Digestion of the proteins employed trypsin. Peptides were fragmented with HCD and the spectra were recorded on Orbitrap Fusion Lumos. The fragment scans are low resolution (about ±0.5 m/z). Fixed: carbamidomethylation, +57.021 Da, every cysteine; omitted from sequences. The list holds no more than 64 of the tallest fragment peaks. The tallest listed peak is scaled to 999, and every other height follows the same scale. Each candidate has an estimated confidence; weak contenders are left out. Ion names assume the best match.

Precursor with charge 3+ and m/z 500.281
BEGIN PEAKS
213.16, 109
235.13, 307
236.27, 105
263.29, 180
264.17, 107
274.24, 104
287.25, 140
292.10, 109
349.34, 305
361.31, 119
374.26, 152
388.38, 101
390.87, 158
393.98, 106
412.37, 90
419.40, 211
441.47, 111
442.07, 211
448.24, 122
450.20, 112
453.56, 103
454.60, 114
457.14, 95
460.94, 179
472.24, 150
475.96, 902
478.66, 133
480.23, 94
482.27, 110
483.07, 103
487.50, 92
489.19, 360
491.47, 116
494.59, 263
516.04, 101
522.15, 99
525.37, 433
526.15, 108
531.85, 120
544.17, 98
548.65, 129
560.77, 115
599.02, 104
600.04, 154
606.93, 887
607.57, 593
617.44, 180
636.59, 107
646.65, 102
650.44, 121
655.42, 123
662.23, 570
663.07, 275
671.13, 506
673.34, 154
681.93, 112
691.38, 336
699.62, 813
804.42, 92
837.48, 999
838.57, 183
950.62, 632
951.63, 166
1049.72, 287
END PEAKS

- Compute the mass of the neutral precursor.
  Neutral mass: 1497.821 Da; formula: (m/z − 1.00728) × 3.

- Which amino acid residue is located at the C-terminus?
  It is lysine (K).

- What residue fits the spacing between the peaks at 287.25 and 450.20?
  Difference 162.95, in line with tyrosine (Y) (residue mass 163.06).

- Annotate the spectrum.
  b3 (287.25) | y3 (361.31) | y6²⁺ (390.87) | y7²⁺ (419.40) | b4 (450.20) | y4-NH3 (472.24) | y8²⁺ (475.96) | y4 (489.19) | parent-H2O³⁺ (494.59) | y9²⁺ (525.37) | y10²⁺ (606.93) | y5 (617.44) | b6 (662.23) | b6+i (663.07) | y11²⁺ (671.13) | y12²⁺ (699.62) | y7 (837.48) | y7+i (838.57) | y8 (950.62) | y8+i (951.63) | y9 (1049.72)

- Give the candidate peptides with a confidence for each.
  TGQYVLGYKQTLK 99%

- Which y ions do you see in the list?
  y3, y4, y5, y6, y7, y8, y9, y10, y11 and y12.

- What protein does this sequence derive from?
  Large ribosomal subunit protein eL30 (rpl-30, Q9XWS4), residues 26 to 38.

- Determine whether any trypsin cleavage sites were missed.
  1 skipped, after K9.